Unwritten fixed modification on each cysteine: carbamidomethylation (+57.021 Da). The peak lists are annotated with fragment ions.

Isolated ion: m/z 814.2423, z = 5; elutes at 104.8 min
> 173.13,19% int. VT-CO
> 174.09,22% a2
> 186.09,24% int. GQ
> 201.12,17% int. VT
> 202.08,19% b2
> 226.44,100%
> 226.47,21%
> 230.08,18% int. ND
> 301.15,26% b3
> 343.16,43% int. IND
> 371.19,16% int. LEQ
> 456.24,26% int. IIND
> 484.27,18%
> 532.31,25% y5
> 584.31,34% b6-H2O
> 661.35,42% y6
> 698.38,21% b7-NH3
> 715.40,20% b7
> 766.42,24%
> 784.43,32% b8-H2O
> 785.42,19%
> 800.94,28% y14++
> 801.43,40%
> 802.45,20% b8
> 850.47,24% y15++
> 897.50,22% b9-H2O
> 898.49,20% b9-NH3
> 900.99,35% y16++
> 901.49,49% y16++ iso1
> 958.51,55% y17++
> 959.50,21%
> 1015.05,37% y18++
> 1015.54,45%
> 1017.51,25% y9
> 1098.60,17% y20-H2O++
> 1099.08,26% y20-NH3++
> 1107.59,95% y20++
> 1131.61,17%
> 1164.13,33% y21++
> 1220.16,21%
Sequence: NSVTSLLSIINDLLEQLGQLDTVDLNKLNEIEGTLNK 0.90
PTMs: none
Calculated monoisotopic mass: 4066.1685 Da
Error: +1.6 ppm
Bonds covered: 14 of 36
Species: Homo sapiens
Measured neutral mass: 4066.175 Da

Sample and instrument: Sample origin: Homo sapiens. The study develops injectable hydrogels from decellularized human placental extracellular matrix, with and without tannic acid crosslinking, for wound healing. Proteomics was used to characterise the protein content of the decellularized placental matrix; the runs form no compared groups. Sample conditions: material: decellularized placental extracellular matrix. The proteins underwent trypsin digestion. Data were collected on Orbitrap Exploris 480.